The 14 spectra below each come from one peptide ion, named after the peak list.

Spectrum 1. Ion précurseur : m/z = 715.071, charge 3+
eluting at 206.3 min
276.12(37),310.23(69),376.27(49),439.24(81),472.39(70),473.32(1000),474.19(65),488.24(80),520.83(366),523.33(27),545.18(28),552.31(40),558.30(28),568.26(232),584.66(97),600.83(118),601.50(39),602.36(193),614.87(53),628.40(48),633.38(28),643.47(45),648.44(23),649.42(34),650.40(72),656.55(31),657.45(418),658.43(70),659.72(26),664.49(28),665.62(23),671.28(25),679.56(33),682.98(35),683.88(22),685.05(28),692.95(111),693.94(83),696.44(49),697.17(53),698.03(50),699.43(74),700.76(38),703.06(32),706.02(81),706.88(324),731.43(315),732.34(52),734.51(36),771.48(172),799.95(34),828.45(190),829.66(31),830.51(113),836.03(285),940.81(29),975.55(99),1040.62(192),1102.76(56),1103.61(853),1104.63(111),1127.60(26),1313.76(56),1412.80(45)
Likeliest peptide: (tmt)-NNSGSGK(tmt)PEQNVPK(tmt)
Assignment confidence: 99%
Matched intensity: 51% | Backbone bonds with an ion: 7 of 13 | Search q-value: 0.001
Matched peaks: y1+ = 376.27, y6++ = 472.39, y2+ = 473.32, y2+ M+1 = 474.19, y7++ = 520.83, b3+ = 545.18, b7++ = 552.31, b8++ or y13+++ = 600.83, b4+ = 602.36, b5-H2O+ = 671.28, y8++ = 699.43, y10++ = 771.48, y11++ = 799.95, b12++ = 836.03, y7+ = 1040.62, b7+ = 1103.61, b7+ M+1 = 1104.63

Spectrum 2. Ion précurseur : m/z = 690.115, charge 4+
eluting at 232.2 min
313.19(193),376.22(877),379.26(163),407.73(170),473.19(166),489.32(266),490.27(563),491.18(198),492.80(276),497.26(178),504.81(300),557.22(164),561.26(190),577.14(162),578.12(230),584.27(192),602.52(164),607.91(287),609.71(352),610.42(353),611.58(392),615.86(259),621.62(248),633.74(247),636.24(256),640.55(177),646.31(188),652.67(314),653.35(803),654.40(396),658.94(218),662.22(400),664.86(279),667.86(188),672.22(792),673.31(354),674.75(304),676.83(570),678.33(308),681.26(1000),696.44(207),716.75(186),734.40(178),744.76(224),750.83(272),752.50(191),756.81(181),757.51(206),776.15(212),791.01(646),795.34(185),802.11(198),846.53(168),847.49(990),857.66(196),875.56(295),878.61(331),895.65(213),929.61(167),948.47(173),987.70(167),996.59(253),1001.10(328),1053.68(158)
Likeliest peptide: (tmt)-APVIM(ox)GSTEDVQEFLEIYNK(tmt)
Assignment confidence: 99%
Matched intensity: 28% | Backbone bonds with an ion: 11 of 19 | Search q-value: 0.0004 | Taxon: Rattus norvegicus
Matched peaks: y1+ = 376.22, y2+ = 490.27, y2+ M+1 = 491.18, b3+ = 497.26, b4+ = 610.42, y3+ = 653.35, y3+ M+1 = 654.40, b5+ = 757.51, b13++ = 802.11, b14++ = 875.56, y12++ = 878.61, y5+ = 895.65, b16-H2O++ = 987.70, b16++ = 996.59, y15++ = 1001.10

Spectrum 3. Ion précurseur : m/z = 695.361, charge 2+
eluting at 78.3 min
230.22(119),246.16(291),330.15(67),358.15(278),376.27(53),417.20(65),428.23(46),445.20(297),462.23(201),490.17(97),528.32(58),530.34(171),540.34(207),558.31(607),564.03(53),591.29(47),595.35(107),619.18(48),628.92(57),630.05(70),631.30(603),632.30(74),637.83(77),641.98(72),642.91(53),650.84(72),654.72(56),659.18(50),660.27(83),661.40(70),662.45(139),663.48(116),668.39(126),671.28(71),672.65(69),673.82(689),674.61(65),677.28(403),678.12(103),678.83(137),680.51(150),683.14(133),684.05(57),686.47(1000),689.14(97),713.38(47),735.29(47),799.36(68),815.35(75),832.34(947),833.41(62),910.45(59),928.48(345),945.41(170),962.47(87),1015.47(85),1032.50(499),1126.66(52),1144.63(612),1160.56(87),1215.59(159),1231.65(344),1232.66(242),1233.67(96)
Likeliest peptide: (tmt)-QSLPGSESEAR
Assignment confidence: 99%
Matched intensity: 56% | Backbone bonds with an ion: 9 of 10 | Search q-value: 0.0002
Matched peaks: y2+ = 246.16, a1+ = 330.15, b1+ or y3-NH3+ = 358.15, b2-NH3+ = 428.23, b2+ = 445.20, y4+ = 462.23, a3+ = 530.34, b3-H2O+ = 540.34, b3+ = 558.31, y5+ = 591.29, y6-H2O+ = 660.27, precursor-H2O++ = 686.47, y7+ = 735.29, b6+ = 799.36, y8-NH3+ = 815.35, y8+ = 832.34, y8+ M+1 = 833.41, b7-H2O+ = 910.45, b7+ = 928.48, y9+ = 945.41, b8+ = 1015.47, y10+ = 1032.50, b9-H2O+ = 1126.66, b9+ = 1144.63, b10+ = 1215.59

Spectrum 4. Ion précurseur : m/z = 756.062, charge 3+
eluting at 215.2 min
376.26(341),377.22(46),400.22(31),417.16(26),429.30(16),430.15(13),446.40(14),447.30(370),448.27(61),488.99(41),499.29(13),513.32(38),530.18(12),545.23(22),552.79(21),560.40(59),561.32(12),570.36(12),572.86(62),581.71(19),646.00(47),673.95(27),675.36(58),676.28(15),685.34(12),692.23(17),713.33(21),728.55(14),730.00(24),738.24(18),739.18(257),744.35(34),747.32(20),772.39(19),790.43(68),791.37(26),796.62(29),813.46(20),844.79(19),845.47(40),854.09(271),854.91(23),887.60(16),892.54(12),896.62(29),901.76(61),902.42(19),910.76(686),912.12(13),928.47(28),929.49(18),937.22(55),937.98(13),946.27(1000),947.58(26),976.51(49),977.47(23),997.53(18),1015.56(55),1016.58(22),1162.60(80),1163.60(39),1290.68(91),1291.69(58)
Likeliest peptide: (tmt)-GILGDQDSFQWDDLAK(tmt)
Assignment confidence: 99%
Matched intensity: 83% | Backbone bonds with an ion: 11 of 15 | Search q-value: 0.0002 | Taxon: Rattus norvegicus
Matched peaks: y1+ = 376.26, y1+ M+1 = 377.22, b2+ = 400.22, y2+ = 447.30, y2+ M+1 = 448.27, b3+ = 513.32, y7++ = 552.79, y3+ = 560.40, y3+ M+1 = 561.32, b9-H2O++ = 572.86, b10++ = 646.00, y4+ = 675.36, y4+ M+1 = 676.28, b11++ = 739.18, y5+ = 790.43, b13++ = 854.09, b14++ = 910.76, b7+ = 928.47, b7+ M+1 = 929.49, b15++ = 946.27, y6+ = 976.51, y6+ M+1 = 977.47, b8+ = 1015.56, b8+ M+1 = 1016.58, b9+ = 1162.60, b9+ M+1 = 1163.60, b10+ = 1290.68, b10+ M+1 = 1291.69

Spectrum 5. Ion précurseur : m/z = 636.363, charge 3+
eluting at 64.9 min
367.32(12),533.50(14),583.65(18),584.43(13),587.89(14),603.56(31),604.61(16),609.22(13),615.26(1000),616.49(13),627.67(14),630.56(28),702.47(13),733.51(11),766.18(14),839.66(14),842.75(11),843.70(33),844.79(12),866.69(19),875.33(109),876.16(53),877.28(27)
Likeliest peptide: (tmt)-M(ox)VTAGHAC(cam)TK(tmt)K(tmt)
Assignment confidence: 90%
Matched intensity: 0% | Backbone bonds with an ion: 0 of 10 | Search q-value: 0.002 | Taxon: Rattus norvegicus
Matched peaks: none made

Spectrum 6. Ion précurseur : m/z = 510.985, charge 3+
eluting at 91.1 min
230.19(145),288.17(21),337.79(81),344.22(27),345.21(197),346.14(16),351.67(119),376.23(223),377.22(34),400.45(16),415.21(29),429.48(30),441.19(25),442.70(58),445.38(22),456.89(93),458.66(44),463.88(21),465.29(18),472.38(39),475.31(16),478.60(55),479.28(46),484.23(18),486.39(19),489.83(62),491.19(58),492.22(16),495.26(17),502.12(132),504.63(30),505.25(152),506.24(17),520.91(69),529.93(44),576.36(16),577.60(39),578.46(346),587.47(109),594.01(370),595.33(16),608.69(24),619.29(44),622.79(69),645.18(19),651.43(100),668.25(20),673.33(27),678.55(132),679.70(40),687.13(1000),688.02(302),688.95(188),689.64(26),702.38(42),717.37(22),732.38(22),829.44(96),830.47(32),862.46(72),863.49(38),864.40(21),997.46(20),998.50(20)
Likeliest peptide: (tmt)-DK(tmt)PLQDK(tmt)
Assignment confidence: 99%
Matched intensity: 37% | Backbone bonds with an ion: 6 of 6 | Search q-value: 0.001 | Taxon: Rattus norvegicus
Matched peaks: b1+ = 345.21, b2++ = 351.67, y1+ = 376.23, y1+ M+1 = 377.22, y5++ = 415.21, b4++ = 456.89, y2+ = 491.19, y2+ M+1 = 492.22, precursor-H2O+++ = 505.25, b5++ = 520.91, b6++ = 578.46, y6++ = 594.01, y3+ = 619.29, b2+ = 702.38, y4+ = 732.38, y5+ = 829.44, y5+ M+1 = 830.47

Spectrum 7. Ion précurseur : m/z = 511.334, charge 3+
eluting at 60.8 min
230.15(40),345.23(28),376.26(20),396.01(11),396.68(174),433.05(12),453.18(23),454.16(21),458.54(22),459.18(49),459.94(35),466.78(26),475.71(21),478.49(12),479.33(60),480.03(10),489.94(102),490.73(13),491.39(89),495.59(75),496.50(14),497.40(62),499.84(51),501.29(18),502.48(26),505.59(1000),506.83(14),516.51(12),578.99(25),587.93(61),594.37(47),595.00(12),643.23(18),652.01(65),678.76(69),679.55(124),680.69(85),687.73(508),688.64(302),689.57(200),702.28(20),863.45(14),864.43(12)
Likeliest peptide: (tmt)-DRVAQK(tmt)K(tmt)
Assignment confidence: 95%
Matched intensity: 36% | Backbone bonds with an ion: 3 of 6 | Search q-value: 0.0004
Matched peaks: b1+ = 345.23, y6+++ = 396.68, y4++ = 466.78, precursor-H2O+++ = 505.59, b6++ = 578.99, y6++ = 594.37

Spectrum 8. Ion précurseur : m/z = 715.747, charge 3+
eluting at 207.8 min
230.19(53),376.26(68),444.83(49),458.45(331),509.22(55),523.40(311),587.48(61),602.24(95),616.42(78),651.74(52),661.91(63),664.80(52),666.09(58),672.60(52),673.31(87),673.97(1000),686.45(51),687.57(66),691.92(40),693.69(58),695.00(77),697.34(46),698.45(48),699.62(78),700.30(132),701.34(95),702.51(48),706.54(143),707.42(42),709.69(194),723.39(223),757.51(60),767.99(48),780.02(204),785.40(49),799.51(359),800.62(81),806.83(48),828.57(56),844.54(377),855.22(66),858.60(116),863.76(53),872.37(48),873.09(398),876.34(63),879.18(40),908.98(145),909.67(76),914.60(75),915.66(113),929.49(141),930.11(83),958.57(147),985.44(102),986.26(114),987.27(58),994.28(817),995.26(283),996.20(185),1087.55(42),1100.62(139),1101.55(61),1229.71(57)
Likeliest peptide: (tmt)-VTK(tmt)EEWDVIEGLIR
Assignment confidence: 99%
Matched intensity: 52% | Backbone bonds with an ion: 12 of 13 | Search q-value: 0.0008 | Taxon: Rattus norvegicus
Matched peaks: y4+ = 458.45, b5++ = 523.40, y5+ = 587.48, b6++ = 616.42, b7++ = 673.97, y6+ = 700.30, b8++ = 723.39, b9++ = 780.02, y7+ = 799.51, y7+ M+1 = 800.62, b10++ = 844.54, y12++ = 858.60, b11++ = 873.09, y13++ = 908.98, y8+ = 914.60, b12++ = 929.49, b13++ = 986.26, y9+ = 1100.62, y9+ M+1 = 1101.55, y10+ = 1229.71

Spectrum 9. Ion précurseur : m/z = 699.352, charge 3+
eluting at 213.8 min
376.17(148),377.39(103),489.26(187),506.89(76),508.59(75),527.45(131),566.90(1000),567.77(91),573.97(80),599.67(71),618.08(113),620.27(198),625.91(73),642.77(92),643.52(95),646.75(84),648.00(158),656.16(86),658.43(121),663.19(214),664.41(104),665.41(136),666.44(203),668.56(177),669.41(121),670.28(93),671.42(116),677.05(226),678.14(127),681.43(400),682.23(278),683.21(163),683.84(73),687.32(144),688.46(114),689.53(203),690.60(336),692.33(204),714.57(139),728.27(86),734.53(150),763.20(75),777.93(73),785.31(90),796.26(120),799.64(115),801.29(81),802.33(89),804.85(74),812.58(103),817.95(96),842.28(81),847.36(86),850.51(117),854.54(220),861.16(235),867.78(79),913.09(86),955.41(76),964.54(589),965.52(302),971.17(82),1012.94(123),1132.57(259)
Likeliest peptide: (tmt)-VWNDGYPWDM(ox)VVITR
Assignment confidence: 90%
Matched intensity: 33% | Backbone bonds with an ion: 6 of 14 | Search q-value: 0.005 | Taxon: Rattus norvegicus
Matched peaks: y9++ = 566.90, y11++ = 677.05, b9++ = 681.43, y6+ or y12++ = 734.53, b5+ = 801.29, b11++ = 804.85, b12++ = 854.54, b6+ = 964.54, b6+ M+1 = 965.52, y9+ = 1132.57

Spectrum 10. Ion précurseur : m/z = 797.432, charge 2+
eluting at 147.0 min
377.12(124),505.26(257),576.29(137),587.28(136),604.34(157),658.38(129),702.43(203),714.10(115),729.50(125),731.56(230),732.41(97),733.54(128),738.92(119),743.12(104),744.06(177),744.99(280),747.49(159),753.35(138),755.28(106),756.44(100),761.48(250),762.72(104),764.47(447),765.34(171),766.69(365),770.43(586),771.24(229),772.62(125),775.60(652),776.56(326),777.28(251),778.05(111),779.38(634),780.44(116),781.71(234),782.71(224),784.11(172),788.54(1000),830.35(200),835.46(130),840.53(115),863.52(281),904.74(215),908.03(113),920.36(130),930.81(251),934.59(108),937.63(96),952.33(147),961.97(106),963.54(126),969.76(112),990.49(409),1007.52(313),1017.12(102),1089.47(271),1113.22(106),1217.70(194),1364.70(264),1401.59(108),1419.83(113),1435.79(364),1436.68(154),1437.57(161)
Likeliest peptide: (tmt)-FQVC(cam)VGSPTTLR
Assignment confidence: 99%
Matched intensity: 37% | Backbone bonds with an ion: 8 of 11 | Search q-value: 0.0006 | Taxon: Rattus norvegicus
Matched peaks: b1+ = 377.12, b2+ = 505.26, a3+ = 576.29, y5+ or b3-NH3+ = 587.28, b3+ = 604.34, y7+ = 731.56, y7+ M+1 = 732.41, b4-NH3+ = 747.49, b4+ = 764.47, b4+ M+1 = 765.34, precursor-H2O++ = 788.54, y8+ = 830.35, a5+ = 835.46, b5+ = 863.52, b6+ = 920.36, y9+ = 990.49, b7+ = 1007.52, y10+ = 1089.47, y11+ = 1217.70, b11-H2O+ = 1401.59, b11+ = 1419.83

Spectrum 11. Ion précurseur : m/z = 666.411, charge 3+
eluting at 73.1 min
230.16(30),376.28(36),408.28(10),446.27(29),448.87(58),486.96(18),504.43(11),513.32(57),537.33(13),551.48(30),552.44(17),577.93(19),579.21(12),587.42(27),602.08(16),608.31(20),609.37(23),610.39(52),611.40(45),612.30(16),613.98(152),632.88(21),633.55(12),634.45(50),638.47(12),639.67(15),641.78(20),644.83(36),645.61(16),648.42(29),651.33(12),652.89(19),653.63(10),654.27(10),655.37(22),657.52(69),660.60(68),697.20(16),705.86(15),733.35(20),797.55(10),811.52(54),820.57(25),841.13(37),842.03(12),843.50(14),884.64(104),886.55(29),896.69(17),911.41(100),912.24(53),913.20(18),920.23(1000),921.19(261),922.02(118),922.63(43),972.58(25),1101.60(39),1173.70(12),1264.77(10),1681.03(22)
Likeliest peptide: (tmt)-K(tmt)QQEEYK(tmt)K(tmt)
Assignment confidence: 90%
Matched intensity: 13% | Backbone bonds with an ion: 5 of 7 | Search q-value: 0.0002
Matched peaks: y1+ = 376.28, y3++ = 448.87, y4++ = 513.32, b5++ = 551.48, b1+ = 587.42, precursor-H2O+++ = 660.60, y2+ = 733.35, b7++ = 811.52, b4+ = 972.58, b5+ = 1101.60

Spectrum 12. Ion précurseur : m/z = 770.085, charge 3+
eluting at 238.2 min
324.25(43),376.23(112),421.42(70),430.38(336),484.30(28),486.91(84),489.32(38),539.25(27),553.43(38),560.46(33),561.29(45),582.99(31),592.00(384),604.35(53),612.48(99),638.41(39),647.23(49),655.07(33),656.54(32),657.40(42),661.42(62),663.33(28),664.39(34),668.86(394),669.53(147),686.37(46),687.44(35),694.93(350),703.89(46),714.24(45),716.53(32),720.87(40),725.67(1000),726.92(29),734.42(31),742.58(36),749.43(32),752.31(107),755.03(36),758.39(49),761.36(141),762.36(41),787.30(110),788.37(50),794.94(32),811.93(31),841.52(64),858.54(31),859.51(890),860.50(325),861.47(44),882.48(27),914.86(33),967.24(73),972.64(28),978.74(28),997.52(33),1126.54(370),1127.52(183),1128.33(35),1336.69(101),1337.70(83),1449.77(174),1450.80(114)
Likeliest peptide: (ac)-MEHVFTPLEPLLPTGDLK(tmt)
Assignment confidence: 99%
Matched intensity: 75% | Backbone bonds with an ion: 12 of 17 | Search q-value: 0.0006 | Taxon: Rattus norvegicus
Matched peaks: y1+ = 376.23, y6++ = 430.38, y7++ = 486.91, y2+ = 489.32, b4+ = 539.25, y9++ = 592.00, y3+ = 604.35, b10++ = 612.48, y10++ = 656.54, y4+ = 661.42, b11++ = 668.86, b5+ = 686.37, b12++ = 725.67, y12++ = 761.36, b6+ = 787.30, b6+ M+1 = 788.37, y13++ = 811.93, y6-H2O+ = 841.52, y6+ = 859.51, y6+ M+1 = 860.50, b17++ = 967.24, y7+ = 972.64, b8+ = 997.52, b9+ = 1126.54, b9+ M+1 = 1127.52, b11+ = 1336.69, b11+ M+1 = 1337.70, b12+ = 1449.77, b12+ M+1 = 1450.80

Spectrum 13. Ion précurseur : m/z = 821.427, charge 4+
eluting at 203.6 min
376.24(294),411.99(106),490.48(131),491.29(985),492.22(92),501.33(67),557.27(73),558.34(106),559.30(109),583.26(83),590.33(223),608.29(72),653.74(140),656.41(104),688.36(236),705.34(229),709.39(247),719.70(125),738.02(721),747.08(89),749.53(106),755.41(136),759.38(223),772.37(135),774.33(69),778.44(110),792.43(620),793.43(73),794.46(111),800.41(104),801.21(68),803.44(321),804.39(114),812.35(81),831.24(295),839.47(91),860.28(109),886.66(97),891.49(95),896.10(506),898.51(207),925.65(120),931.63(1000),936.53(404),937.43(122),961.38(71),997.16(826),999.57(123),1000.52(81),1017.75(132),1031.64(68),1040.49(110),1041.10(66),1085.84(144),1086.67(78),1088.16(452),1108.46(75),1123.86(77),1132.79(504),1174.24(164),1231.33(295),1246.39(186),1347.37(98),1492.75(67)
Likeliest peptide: (tmt)-TYNTINPTDGSVIC(cam)QVSLAQVSDVDK(tmt)
Assignment confidence: 99%
Matched intensity: 60% | Backbone bonds with an ion: 17 of 25 | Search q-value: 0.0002 | Taxon: Rattus norvegicus
Matched peaks: y1+ = 376.24, y2+ = 491.29, y2+ M+1 = 492.22, y3+ = 590.33, b3+ = 608.29, y4-NH3+ = 688.36, y4+ = 705.34, b4+ = 709.39, y12++ = 759.38, y5-H2O+ = 774.33, y5+ = 792.43, y5+ M+1 = 793.43, a5+ or b13-H2O++ = 794.46, b13++ = 803.44, y13++ = 839.47, y6+ = 891.49, y14++ = 896.10, b6+ = 936.53, b6+ M+1 = 937.43, b16++ = 997.16, y17++ = 1017.75, b17-H2O++ = 1031.64, b17++ = 1040.49, b18-H2O++ = 1088.16, b19++ = 1132.79, y20++ = 1174.24, y21++ = 1231.33, b21++ = 1246.39, b23++ = 1347.37, b12+ = 1492.75

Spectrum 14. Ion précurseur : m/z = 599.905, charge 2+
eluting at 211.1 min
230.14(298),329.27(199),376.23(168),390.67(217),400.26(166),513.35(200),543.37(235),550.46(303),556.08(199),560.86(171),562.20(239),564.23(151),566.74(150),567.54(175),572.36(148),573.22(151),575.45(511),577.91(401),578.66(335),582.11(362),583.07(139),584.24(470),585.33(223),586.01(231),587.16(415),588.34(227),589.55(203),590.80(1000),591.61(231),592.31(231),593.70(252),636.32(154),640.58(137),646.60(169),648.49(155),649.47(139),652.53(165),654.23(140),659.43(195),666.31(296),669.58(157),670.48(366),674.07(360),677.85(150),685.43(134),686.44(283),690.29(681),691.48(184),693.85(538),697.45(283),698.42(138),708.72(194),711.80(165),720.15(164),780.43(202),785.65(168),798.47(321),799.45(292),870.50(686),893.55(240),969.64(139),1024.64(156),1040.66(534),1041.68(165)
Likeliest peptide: (tmt)-VALALTLLR
Assignment confidence: 98%
Matched intensity: 29% | Backbone bonds with an ion: 7 of 8
Matched peaks: b1+ = 329.27, b2+ = 400.26, b3+ = 513.35, b4+ = 584.24, b4+ M+1 = 585.33, precursor-H2O++ = 590.80, y6+ = 686.44, b5+ = 697.45, b5+ M+1 = 698.42, b6-H2O+ = 780.43, b6+ = 798.47, y7+ = 799.45, y8+ = 870.50, b7-H2O+ = 893.55, b8+ = 1024.64

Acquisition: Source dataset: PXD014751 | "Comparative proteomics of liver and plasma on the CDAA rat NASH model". The sample material stems from Rattus norvegicus. The sample: strain: Han Wistar (RjHan:WI); time: 12 weeks on diet; diet: CDAA and CSAA animals mixed in one TMT plex. Protease: trypsin. Spectra were recorded on Orbitrap Fusion Lumos using CID fragmentation. Fragment m/z values are accurate only to about 0.5.